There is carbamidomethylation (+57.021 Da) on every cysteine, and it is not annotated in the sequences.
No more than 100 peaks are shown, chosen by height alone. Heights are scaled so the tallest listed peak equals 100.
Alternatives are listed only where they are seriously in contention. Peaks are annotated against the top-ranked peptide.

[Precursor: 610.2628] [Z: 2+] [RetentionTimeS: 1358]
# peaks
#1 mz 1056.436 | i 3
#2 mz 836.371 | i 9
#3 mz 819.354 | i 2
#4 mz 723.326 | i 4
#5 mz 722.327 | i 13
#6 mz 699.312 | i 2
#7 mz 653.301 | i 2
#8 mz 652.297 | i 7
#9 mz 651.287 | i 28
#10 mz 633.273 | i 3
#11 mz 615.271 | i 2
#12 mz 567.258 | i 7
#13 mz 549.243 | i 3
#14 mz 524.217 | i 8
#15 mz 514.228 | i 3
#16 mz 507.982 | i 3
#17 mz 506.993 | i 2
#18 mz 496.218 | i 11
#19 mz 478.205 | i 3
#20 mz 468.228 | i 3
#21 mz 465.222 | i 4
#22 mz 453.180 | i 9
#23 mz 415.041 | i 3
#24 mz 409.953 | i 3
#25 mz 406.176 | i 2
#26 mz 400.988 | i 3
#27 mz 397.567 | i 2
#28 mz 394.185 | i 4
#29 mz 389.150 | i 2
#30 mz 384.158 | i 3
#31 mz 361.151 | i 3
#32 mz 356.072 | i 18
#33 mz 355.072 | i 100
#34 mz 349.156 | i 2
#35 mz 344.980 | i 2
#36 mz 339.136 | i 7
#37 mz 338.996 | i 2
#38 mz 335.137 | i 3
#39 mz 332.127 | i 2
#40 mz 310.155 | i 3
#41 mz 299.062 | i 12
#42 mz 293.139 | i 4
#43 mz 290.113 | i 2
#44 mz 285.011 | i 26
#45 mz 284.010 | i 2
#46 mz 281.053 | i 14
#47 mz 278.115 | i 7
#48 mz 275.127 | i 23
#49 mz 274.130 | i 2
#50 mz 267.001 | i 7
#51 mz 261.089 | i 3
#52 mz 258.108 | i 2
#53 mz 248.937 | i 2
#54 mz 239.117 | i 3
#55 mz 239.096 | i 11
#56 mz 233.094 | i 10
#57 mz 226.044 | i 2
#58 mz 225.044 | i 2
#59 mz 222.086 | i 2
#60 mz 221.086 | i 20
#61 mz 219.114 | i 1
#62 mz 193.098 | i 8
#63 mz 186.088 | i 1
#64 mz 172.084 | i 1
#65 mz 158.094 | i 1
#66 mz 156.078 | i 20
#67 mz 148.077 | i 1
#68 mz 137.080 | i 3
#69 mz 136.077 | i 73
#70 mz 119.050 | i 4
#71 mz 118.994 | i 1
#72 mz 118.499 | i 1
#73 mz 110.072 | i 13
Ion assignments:
ion	m/z
Imm-H	110.072
Imm-Y	136.077
Imm-Y+i	137.080
y1	156.078
a2	193.098
internal AGE	258.108
y2-18	275.127
y2	293.139
internal ATH	310.155
internal GYN	335.137
internal YNA	349.156
b3	384.158
y3	394.185
internal GYNA	406.176
y4	465.222
b10-17^2	524.217
y6-18	633.273
y6	651.287
y7	722.327
y7+i	723.326
y8-17	819.354
y8	836.371
Top hit: YGYNAGEATHH, confident
Modified residues: none; Elemental formula: C53H70N16O18; Calculated mass: 1218.5054 Da; Precursor mass error: +4.6 ppm; Backbone bonds with an ion: 7 of 10; Organism: Homo sapiens; Precursor neutral mass: 1218.511 Da; Residues the ladder does not order: Y1-Y3, G6-E7

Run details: Origin (species): Homo sapiens. Fragmentation used: HCD.